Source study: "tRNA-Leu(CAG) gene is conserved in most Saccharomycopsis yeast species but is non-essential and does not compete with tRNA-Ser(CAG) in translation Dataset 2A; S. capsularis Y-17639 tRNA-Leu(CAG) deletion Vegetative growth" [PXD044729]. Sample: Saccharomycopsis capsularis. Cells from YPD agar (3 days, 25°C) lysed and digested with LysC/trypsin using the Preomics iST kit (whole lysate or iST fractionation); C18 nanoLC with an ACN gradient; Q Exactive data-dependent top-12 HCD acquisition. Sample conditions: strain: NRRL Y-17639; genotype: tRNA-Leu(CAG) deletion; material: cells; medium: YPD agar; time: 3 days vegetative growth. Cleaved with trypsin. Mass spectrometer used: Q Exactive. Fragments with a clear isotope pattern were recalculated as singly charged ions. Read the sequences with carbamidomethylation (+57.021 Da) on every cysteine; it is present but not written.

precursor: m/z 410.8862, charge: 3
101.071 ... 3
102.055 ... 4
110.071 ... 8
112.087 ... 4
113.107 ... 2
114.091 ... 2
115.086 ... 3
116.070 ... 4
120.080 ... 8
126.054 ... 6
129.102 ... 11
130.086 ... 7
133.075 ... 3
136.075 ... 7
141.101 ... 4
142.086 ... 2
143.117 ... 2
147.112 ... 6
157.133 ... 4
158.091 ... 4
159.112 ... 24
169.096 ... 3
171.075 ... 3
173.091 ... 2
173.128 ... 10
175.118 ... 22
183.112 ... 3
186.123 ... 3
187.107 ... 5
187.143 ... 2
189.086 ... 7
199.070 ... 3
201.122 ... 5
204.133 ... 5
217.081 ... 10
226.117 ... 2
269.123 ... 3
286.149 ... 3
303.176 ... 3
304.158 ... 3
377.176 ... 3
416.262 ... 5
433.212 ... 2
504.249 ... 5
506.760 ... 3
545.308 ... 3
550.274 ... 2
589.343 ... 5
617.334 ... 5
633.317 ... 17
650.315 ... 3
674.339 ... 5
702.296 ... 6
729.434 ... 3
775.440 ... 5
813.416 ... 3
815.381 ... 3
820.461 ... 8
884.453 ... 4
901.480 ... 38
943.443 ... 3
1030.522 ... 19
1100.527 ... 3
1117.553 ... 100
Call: ISEAREELQR
Est. probability: 99%
Next best: -
Mass error: +0.3 ppm | Intensity explained: 57% | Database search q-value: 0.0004 | Protein: ADP-ribosylation factor (DASC09_007570, A0AAV5QFB2) | Protein positions: 100-109
Fragment matches: y1+ = 175.118; y2+ = 303.176; y3+ = 416.262; y5+ = 674.339; y7+ = 901.480; y8+ = 1030.522; y9+ = 1117.553; b2+ = 201.122; b7+ = 815.381; y1-NH3+ = 158.091; y2-NH3+ = 286.149; y6-NH3+ = 813.416; y7-NH3+ = 884.453; y8-H2O++ = 506.760; y9-NH3+ = 1100.527; y9-H2O++ = 550.274; b2-H2O+ = 183.112; a2+ = 173.128; internal SE-CO = 189.086; internal SE-H2O = 199.070; internal SE = 217.081; imm(Q) = 101.071; imm(E) = 102.055; imm(R-NH3) = 112.087